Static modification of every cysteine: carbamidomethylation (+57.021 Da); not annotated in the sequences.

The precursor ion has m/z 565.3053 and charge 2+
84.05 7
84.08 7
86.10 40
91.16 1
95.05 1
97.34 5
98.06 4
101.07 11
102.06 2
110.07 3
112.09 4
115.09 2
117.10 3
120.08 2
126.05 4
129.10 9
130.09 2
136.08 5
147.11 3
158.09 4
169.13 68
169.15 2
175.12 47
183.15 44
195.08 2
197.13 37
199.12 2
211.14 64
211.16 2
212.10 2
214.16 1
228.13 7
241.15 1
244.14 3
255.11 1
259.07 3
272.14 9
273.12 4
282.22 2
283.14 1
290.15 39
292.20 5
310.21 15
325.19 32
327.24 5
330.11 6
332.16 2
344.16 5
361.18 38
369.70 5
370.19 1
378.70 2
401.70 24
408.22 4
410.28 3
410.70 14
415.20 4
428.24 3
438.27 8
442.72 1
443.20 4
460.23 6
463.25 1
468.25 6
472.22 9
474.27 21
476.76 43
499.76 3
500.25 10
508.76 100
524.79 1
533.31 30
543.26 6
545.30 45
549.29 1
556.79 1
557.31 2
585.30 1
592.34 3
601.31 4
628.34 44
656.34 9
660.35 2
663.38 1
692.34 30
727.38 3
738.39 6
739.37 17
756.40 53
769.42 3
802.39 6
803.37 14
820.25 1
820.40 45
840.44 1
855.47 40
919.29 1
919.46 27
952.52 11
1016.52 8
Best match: LPVQM(ox)AIADR [0.99]
Modifications: oxidation on M5
Elemental formula: C48H84N14O15S
Cleavages seen: 9 of 9
Annotation: 84.05 Q-NH3 immonium; 86.10 L/I immonium; 101.07 Q immonium; 112.09 R-NH3 immonium; 158.09 y1-NH3; 169.13 int. PV-CO; 175.12 y1; 183.15 a2; 197.13 int. PV; 211.14 b2; 228.13 int. VQ; 272.14 y2-H2O; 273.12 y2-NH3; 282.22 a3; 290.15 y2; 292.20 b3-H2O; 310.21 b3; 325.19 int. PVQ; 332.16 int. M(ox)AI; 344.16 y3-NH3; 361.18 y3; 378.70 y7-CH4SO^2+; 401.70 y7-H2O^2+; 410.28 a4; 410.70 y7^2+; 428.24 y8-CH4SO^2+; 438.27 b4; 460.23 y8^2+; 472.22 int. PVQM(ox); 474.27 y4; 476.76 y9-CH4SO^2+; 499.76 y9-H2O^2+; 500.25 y9-NH3^2+; 508.76 y9^2+; 533.31 precursor-CH4SO^2+; 543.26 int. PVQM(ox)A; 545.30 y5; 556.79 precursor-NH3^2+; 557.31 a5; 585.30 b5; 592.34 b6-CH4SO; 628.34 y6-CH4SO; 656.34 b6; 692.34 y6; 756.40 y7-CH4SO; 769.42 b7; 802.39 y7-H2O; 803.37 y7-NH3; 820.40 y7; 855.47 y8-CH4SO; 919.46 y8; 952.52 y9-CH4SO; 1016.52 y9

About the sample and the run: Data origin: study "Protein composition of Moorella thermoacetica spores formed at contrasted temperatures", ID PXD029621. Source organism: Moorella thermoacetica ATCC 39073. Conditions of this sample: strain: ATCC 39073; material: spores; treatment: sporulation at 55 °C; medium: meat liver agar; extract: total spore protein extract. Enzyme used for proteolysis: trypsin. Acquired on Exactive Plus with HCD.